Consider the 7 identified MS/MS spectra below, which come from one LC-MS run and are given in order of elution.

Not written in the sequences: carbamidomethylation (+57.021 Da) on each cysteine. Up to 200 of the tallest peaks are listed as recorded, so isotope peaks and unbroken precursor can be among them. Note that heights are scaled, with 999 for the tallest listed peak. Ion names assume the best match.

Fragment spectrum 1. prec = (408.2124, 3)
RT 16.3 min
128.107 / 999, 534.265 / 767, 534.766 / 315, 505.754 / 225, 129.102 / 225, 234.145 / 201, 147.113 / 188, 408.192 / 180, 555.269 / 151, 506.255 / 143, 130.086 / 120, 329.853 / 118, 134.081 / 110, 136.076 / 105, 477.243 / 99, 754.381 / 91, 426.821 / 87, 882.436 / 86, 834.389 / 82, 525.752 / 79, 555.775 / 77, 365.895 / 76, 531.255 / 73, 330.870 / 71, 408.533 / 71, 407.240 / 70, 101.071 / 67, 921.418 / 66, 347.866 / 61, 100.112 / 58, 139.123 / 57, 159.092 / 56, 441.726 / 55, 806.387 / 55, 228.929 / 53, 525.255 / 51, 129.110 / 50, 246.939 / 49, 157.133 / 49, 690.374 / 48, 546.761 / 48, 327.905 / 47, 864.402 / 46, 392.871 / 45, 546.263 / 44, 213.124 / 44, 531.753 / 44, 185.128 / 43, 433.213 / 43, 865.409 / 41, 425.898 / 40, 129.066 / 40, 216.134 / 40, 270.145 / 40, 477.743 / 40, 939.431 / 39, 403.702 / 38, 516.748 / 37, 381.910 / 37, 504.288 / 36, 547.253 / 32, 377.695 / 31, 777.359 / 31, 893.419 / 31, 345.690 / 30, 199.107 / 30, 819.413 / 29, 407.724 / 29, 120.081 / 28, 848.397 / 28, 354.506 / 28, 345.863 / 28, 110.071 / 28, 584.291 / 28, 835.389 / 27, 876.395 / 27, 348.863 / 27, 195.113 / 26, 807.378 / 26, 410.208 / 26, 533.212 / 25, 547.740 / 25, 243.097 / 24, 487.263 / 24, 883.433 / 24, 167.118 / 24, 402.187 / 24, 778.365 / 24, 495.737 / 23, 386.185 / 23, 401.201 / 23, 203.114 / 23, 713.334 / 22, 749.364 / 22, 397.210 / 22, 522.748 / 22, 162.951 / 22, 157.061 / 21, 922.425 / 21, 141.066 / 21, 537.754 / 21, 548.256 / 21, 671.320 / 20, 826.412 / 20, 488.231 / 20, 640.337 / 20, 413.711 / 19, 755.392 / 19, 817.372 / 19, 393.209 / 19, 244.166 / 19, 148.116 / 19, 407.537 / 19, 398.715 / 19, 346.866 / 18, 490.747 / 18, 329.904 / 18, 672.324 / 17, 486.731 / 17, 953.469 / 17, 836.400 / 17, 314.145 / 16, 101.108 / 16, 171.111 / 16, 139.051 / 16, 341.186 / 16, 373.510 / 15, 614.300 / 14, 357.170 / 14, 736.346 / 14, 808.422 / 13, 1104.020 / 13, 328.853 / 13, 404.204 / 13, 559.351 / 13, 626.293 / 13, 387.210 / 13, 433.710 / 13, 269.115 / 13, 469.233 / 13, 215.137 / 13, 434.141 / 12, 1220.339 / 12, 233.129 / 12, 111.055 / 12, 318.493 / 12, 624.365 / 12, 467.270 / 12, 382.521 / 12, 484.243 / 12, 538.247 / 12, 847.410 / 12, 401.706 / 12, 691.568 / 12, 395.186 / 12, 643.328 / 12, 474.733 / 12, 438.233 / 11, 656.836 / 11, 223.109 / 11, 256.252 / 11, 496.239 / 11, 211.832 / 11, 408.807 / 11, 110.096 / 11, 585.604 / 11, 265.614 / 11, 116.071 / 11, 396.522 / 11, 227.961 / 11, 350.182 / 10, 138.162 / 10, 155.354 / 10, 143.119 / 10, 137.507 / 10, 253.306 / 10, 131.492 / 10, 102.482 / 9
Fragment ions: 101.071: immonium Q; 101.108: immonium K; 128.107: a1+; 129.066: int(GA); 129.102: y1-H2O+; 129.110: a1+ M+1; 130.086: y1-NH3+; 136.076: immonium Y; 147.113: y1+; 148.116: y1+ M+1; 185.128: a2+; 195.113: b2-H2O+; 199.107: y3++; 213.124: b2+; 216.134: y2-H2O+; 234.145: y2+; 270.145: b3+; 314.145: int(AQN); 341.186: b4+; 377.695: y6++; 397.210: y3+; 413.711: b8++; 433.213: y7-NH3++; 441.726: y7++; 469.233: b5+; 477.243: y8++; 477.743: y8++ M+1; 484.243: y4+; 486.731: b9-NH3++; 505.754: y9++; 506.255: y9++ M+1; 525.255: y10-H2O++; 525.752: y10-NH3++; 534.265: y10++; 534.766: y10++ M+1; 640.337: y5+; 754.381: y6+; 826.412: b8+; 882.436: y7+; 883.433: y7+ M+1; 953.469: y8+
Candidate sequences:
#1 (+42.01)-IGGAQNRSYSK 99%
Chemical formula: C51H83N17O18
Precursor mass error: +4.2 ppm

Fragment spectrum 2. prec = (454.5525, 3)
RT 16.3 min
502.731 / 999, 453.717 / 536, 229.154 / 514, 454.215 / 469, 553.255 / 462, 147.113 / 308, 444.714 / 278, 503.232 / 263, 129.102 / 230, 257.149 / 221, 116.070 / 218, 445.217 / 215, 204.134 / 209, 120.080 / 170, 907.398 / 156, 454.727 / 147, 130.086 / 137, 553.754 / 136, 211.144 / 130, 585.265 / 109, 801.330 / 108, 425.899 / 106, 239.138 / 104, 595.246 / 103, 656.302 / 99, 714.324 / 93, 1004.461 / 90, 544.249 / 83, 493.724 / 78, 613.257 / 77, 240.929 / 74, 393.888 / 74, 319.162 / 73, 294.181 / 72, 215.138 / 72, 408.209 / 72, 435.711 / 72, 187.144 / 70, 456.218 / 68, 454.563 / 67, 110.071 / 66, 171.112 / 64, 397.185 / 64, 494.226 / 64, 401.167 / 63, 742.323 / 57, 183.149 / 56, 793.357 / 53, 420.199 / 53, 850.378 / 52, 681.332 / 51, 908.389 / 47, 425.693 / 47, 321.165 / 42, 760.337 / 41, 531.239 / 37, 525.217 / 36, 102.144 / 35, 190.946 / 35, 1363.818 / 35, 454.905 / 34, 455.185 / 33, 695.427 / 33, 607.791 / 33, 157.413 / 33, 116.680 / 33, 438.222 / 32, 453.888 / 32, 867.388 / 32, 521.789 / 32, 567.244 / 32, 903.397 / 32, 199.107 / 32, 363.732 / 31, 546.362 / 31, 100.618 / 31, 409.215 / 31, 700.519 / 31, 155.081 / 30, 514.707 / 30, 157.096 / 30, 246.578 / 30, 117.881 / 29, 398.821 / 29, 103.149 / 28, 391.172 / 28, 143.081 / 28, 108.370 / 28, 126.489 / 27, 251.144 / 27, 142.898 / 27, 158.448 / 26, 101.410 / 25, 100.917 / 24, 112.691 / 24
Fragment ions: 110.071: immonium H; 116.070: a1+; 129.102: y1-H2O+; 130.086: y1-NH3+; 147.113: y1+; 155.081: int(PG); 171.112: int(TP-CO); 187.144: int(LT-CO); 199.107: int(TP); 204.134: y2+; 215.138: int(LT); 229.154: a2+; 239.138: b2-H2O+; 257.149: b2+; 319.162: y3+; 397.185: y7++; 420.199: int(PGGHA); 425.693: y8++; 444.714: b9-H2O++; 445.217: b9-H2O++ M+1; 456.218: y4+; 493.724: y10-H2O++; 494.226: y10-H2O++ M+1; 502.731: y10++; 503.232: y10++ M+1; 544.249: y11-H2O++; 553.255: y11++; 553.754: y11++ M+1; 567.244: y5-H2O+; 585.265: y5+; 656.302: y6+; 793.357: y7+; 850.378: y8+; 907.398: y9+; 1004.461: y10+
Candidate sequences:
#1 (+42.01)-TLTPGGHAEHDGK 99%
Chemical formula: C57H88N18O21
Precursor mass error: -1.1 ppm

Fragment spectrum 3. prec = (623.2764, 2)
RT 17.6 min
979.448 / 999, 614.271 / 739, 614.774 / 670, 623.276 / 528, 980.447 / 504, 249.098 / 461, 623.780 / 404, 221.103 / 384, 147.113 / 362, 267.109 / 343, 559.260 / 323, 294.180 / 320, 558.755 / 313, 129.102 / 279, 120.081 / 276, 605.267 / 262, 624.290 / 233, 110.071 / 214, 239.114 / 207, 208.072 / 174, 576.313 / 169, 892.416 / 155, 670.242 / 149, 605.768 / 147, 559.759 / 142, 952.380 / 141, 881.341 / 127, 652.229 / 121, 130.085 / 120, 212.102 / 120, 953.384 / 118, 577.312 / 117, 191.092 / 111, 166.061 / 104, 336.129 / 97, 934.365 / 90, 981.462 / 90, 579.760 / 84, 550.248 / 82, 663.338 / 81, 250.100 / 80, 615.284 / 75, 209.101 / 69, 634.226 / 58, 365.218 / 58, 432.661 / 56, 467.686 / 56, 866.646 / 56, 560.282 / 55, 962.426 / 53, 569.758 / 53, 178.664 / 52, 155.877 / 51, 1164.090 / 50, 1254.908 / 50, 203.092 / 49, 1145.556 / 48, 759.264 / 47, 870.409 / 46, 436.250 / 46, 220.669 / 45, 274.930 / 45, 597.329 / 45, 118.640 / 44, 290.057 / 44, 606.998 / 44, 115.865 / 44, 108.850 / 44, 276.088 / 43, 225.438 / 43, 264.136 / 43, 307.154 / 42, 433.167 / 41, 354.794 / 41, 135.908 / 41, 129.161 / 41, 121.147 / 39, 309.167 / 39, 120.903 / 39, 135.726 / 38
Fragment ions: 110.071: immonium H; 120.081: immonium F; 129.102: y1-H2O+; 130.085: y1-NH3+; 147.113: y1+; 212.102: int(PN); 239.114: a2+; 249.098: b2-H2O+; 250.100: b2-H2O+ M+1; 267.109: b2+; 294.180: y2+; 336.129: b3-H2O+; 365.218: y3+; 432.661: b8-NH3++; 467.686: b9-H2O++; 550.248: y10-NH3++; 558.755: y10++; 559.260: y10++ M+1; 559.759: y10++ M+2; 576.313: y5+; 577.312: y5+ M+1; 614.271: precursor-H2O++; 614.774: precursor-H2O++ M+1; 623.276: precursor++; 623.780: precursor++ M+1; 652.229: b6-H2O+; 670.242: b6+; 881.341: b8+; 892.416: y8+; 934.365: b9-H2O+; 952.380: b9+; 953.384: b9+ M+1; 962.426: y9-NH3+; 979.448: y9+; 980.447: y9+ M+1
Candidate sequences:
#1 (+42.01)-SHSDNSPNAFK 99%
Chemical formula: C52H76N16O20
Precursor mass error: -3.2 ppm

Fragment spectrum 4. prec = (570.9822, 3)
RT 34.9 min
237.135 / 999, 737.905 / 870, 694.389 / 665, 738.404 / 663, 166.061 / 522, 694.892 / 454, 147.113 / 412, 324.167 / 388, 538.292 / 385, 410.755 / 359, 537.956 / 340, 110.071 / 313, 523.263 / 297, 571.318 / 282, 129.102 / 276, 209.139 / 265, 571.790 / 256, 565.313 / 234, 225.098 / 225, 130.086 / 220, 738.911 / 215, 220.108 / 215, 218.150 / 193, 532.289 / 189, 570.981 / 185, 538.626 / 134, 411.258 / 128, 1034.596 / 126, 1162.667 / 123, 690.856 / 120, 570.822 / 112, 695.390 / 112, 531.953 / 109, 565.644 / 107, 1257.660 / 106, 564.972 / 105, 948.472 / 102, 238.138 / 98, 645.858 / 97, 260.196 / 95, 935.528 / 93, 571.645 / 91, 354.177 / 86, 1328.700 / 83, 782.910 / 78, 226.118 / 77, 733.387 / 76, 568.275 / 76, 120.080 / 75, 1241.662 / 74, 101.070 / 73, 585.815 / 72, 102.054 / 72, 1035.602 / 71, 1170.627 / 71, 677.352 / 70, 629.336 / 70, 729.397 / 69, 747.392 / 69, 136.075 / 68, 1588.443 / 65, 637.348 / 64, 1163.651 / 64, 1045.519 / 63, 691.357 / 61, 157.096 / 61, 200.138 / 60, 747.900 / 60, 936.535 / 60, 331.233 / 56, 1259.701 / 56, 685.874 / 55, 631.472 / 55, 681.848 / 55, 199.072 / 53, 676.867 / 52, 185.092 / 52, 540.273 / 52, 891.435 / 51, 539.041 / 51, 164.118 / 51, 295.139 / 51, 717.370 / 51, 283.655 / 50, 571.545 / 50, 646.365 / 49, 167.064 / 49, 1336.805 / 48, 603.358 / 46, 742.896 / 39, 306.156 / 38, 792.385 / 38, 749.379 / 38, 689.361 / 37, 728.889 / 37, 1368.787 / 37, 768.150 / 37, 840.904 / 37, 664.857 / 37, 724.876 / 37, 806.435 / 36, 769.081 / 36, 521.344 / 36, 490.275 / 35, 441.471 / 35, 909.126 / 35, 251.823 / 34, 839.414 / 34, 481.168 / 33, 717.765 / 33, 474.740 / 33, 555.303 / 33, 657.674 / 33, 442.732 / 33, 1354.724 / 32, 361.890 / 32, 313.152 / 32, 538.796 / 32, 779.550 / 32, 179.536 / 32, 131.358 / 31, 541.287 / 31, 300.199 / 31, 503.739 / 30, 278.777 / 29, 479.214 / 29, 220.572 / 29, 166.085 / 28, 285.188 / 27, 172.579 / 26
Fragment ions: 101.070: immonium Q; 110.071: immonium H; 120.080: immonium F; 129.102: y1-H2O+; 130.086: y1-NH3+; 147.113: y1+; 157.096: int(SP-CO); 185.092: int(SP); 200.138: y2-H2O+; 209.139: a2+; 218.150: y2+; 225.098: int(HS); 226.118: int(PQ); 237.135: b2+; 238.138: b2+ M+1; 295.139: int(SPQ-H2O); 306.156: b3-H2O+; 313.152: int(SPQ); 324.167: b3+; 331.233: y3+; 354.177: int(PQQ); 410.755: y7++; 411.258: y7++ M+1; 490.275: int(FRSV); 537.956: y14+++; 538.292: y14+++ M+1; 538.626: y14+++ M+2; 564.972: precursor-H2O+++; 568.275: int(PQQVD); 570.981: precursor+++; 571.318: precursor+++ M+1; 637.348: y11-NH3++; 645.858: y11++; 646.365: y11++ M+1; 681.848: b12-H2O++; 685.874: y12-NH3++; 690.856: b12++; 691.357: b12++ M+1; 694.389: y12++; 694.892: y12++ M+1; 695.390: y12++ M+2; 729.397: y13-NH3++; 737.905: y13++; 738.404: y13++ M+1; 738.911: y13++ M+2; 747.392: b13++; 747.900: b13++ M+1; 782.910: b14++; 806.435: y14++; 891.435: b8+; 935.528: y8+; 936.535: y8+ M+1; 1034.596: y9+; 1035.602: y9+ M+1; 1162.667: y10+
Candidate sequences:
#1 VHSPQQVDFRSVLAK 99%
Chemical formula: C76H123N23O22
Precursor mass error: +2.0 ppm

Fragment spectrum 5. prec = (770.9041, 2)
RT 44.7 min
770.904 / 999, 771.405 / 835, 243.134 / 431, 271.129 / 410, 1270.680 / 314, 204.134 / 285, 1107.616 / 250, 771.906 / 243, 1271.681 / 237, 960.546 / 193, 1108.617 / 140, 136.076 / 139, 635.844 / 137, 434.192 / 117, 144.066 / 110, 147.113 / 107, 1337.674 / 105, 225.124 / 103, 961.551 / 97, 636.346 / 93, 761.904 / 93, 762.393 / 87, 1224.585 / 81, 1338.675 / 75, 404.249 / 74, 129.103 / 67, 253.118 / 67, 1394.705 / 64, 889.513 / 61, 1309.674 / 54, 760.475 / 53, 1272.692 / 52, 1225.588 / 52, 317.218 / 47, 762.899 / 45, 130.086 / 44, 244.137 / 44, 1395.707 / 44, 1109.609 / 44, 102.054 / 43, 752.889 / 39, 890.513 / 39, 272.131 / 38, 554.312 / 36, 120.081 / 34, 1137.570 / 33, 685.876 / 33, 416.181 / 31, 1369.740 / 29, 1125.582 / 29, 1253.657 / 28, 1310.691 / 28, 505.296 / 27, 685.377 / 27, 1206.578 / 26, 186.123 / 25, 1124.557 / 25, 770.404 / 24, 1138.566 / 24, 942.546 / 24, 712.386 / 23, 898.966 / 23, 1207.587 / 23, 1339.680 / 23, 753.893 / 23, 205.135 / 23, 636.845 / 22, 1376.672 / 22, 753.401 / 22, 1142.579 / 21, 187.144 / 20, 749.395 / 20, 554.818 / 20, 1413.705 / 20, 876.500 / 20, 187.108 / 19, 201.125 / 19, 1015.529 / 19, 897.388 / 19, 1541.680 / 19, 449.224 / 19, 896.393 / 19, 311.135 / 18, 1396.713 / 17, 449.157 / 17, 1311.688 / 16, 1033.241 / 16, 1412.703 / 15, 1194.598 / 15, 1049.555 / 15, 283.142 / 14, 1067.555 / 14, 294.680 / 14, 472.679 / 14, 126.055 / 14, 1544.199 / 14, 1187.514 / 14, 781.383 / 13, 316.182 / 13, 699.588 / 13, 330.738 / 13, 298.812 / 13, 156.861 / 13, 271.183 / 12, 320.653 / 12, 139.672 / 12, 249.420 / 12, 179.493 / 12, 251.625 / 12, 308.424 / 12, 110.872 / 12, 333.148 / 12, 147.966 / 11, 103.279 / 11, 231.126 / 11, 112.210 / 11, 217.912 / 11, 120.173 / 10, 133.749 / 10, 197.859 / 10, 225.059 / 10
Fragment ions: 102.054: immonium E; 120.081: immonium F; 129.103: y1-H2O+; 130.086: y1-NH3+; 136.076: immonium Y; 144.066: a1+; 147.113: y1+; 186.123: y2-H2O+; 187.108: y2-NH3+; 201.125: int(VT); 204.134: y2+; 205.135: y2+ M+1; 243.134: a2+; 244.137: a2+ M+1; 253.118: b2-H2O+; 271.129: b2+; 272.131: b2+ M+1; 317.218: y3+; 404.249: y4+; 416.181: b3-H2O+; 434.192: b3+; 505.296: y5+; 554.312: y10++; 554.818: y10++ M+1; 635.844: y11++; 636.346: y11++ M+1; 636.845: y11++ M+2; 685.377: y12++; 685.876: y12++ M+1; 760.475: y7+; 761.904: precursor-H2O++; 762.393: precursor-NH3++; 762.899: precursor-NH3++ M+1; 770.904: precursor++; 771.405: precursor++ M+1; 771.906: precursor++ M+2; 889.513: y8+; 890.513: y8+ M+1; 960.546: y9+; 961.551: y9+ M+1; 1107.616: y10+; 1108.617: y10+ M+1; 1206.578: b10-H2O+; 1207.587: b10-H2O+ M+1; 1224.585: b10+; 1225.588: b10+ M+1; 1253.657: y11-NH3+; 1270.680: y11+; 1271.681: y11+ M+1; 1272.692: y11+ M+2; 1309.674: a11+; 1337.674: b11+; 1338.675: b11+ M+1; 1339.680: b11+ M+2; 1369.740: y12+; 1394.705: b12+; 1395.707: b12+ M+1; 1396.713: b12+ M+2
Candidate sequences:
#1 (+42.01)-EVYFAERVTSLGK 99%
Chemical formula: C70H109N17O22
Precursor mass error: +0.2 ppm

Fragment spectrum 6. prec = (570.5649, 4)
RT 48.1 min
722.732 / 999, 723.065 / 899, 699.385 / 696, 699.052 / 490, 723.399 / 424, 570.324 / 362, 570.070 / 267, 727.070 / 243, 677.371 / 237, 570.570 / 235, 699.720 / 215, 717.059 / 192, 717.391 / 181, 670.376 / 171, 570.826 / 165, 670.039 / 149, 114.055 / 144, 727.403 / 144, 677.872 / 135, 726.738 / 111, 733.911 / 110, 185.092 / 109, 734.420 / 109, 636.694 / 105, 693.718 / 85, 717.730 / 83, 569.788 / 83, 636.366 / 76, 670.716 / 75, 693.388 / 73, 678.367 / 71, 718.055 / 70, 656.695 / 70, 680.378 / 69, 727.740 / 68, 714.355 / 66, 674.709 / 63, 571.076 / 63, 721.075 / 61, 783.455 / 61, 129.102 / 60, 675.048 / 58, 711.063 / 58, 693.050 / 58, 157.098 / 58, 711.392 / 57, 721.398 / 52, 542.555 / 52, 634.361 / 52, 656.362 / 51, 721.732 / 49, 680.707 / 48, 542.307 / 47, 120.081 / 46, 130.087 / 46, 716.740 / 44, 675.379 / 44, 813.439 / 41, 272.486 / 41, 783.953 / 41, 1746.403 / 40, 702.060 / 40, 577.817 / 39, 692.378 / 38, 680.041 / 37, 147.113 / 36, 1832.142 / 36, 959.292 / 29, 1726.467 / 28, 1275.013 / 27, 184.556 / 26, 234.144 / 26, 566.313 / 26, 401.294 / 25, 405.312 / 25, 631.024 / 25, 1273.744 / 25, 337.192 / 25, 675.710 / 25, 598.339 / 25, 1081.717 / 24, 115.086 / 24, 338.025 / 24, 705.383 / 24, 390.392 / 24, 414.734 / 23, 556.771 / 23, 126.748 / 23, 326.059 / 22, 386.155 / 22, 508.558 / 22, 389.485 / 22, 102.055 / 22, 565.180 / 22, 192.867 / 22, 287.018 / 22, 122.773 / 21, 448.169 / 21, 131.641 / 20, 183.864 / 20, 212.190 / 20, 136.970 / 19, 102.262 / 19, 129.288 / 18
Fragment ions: 102.055: immonium E; 114.055: b1+; 129.102: y1-H2O+; 130.087: y1-NH3+; 147.113: y1+; 157.098: a2+; 185.092: b2+; 234.144: y2+; 566.313: precursor-NH3++++; 670.039: y17+++; 670.376: y17+++ M+1; 670.716: y17+++ M+2; 677.371: y11++; 677.872: y11++ M+1; 678.367: y11++ M+2; 699.052: y18+++; 699.385: y18+++ M+1; 699.720: y18+++ M+2; 714.355: b7+; 722.732: y19+++; 723.065: y19+++ M+1; 723.399: y19+++ M+2; 733.911: y12++; 783.455: y13++; 783.953: y13++ M+1
Candidate sequences:
#1 (+42.01)-AASSRAQVLSLYRAMLRESK 90%
Chemical formula: C97H167N31O30S
Precursor mass error: +3.9 ppm

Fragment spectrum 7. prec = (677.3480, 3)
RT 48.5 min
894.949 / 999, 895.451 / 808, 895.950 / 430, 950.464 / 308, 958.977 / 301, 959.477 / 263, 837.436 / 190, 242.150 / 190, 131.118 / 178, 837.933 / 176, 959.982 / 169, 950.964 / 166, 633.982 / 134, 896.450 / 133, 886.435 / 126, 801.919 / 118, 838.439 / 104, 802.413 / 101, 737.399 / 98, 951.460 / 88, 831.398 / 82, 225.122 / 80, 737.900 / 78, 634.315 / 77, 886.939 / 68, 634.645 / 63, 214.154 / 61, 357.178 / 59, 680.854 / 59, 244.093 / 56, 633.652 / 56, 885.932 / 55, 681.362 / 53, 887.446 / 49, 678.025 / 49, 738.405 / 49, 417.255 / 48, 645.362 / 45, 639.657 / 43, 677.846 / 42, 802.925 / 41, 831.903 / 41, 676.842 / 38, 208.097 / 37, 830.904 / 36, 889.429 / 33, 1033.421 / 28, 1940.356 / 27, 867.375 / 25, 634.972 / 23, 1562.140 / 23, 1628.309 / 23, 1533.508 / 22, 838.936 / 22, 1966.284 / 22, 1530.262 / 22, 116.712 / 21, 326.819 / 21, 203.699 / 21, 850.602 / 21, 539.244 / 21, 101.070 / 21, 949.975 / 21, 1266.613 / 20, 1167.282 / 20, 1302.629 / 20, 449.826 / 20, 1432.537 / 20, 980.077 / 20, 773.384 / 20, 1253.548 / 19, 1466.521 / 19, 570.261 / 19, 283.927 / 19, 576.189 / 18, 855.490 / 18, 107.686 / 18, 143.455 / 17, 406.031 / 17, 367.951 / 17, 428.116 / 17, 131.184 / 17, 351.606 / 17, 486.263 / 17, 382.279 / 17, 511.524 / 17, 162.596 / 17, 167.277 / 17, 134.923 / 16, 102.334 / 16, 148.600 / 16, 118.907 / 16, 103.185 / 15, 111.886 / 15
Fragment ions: 101.070: immonium Q; 214.154: a2+; 225.122: b2-NH3+; 242.150: b2+; 244.093: int(QD); 357.178: b3+; 417.255: y3+; 539.244: b5-H2O+; 639.657: y16+++; 645.362: y5+; 680.854: y11++; 737.399: y12++; 737.900: y12++ M+1; 738.405: y12++ M+2; 801.919: y13++; 837.436: y14++; 837.933: y14++ M+1; 838.439: y14++ M+2; 838.936: y14++ M+3; 885.932: y15-H2O++; 886.435: y15-NH3++; 886.939: y15-NH3++ M+1; 887.446: y15-NH3++ M+2; 889.429: y7+; 894.949: y15++; 895.451: y15++ M+1; 895.950: y15++ M+2; 896.450: y15++ M+3; 949.975: y16-H2O++; 950.464: y16-NH3++; 950.964: y16-NH3++ M+1; 951.460: y16-NH3++ M+2; 958.977: y16++; 959.477: y16++ M+1; 959.982: y16++ M+2
Candidate sequences:
#1 LQDAEIARLMEDLDRNK 99%
Chemical formula: C84H144N26O30S
Precursor mass error: -2.0 ppm

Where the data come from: The sample comes from Homo sapiens. The proteins had been digested by trypsin. The technique used to fragment the peptides was HCD.